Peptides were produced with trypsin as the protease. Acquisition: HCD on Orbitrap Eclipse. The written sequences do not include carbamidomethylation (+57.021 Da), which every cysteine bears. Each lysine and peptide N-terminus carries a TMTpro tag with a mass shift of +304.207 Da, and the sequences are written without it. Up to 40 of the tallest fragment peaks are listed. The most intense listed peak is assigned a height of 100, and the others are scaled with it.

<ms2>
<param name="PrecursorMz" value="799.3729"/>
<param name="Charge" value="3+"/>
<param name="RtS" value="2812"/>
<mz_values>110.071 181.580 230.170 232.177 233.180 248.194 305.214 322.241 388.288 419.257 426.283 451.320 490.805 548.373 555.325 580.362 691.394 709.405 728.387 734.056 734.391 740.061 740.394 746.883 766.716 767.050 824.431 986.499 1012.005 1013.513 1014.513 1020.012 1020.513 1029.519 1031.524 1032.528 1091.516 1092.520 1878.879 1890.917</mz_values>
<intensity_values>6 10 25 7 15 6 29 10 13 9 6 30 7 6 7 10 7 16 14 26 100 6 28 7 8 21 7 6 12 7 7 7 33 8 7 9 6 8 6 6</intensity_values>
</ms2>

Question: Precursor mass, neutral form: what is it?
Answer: A neutral mass of 2395.097 Da follows from (m/z − 1.00728) × 3.

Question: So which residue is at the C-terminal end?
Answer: That is lysine (K).

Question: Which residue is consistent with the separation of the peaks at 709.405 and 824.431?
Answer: The difference is 115.026, which corresponds to aspartate (D), residue mass 115.027.

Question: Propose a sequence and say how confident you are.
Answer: NKEES[+79.9663]S[+79.9663]EDEEK
Match probability: 0.99

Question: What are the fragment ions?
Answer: 451.32 [y1 +K], 580.36 [y2 +E], 709.41 [y3 +E], 824.43 [y4 +D], 419.26 [b1 +N], 426.28 [b2++ +K], 490.81 [b3++ +E], 555.33 [b4++ +E], 691.39 [y3-H2O], 766.72 [parent-H3PO4+++], 305.21 [whole tag]

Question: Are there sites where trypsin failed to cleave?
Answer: No cut occurred after K2, so the count is 1.

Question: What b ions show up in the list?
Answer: b1, b2, b3 and b4.

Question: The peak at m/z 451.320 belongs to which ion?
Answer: You are looking at y1 at m/z 451.320, which corresponds to the last residue (K), charge 1+.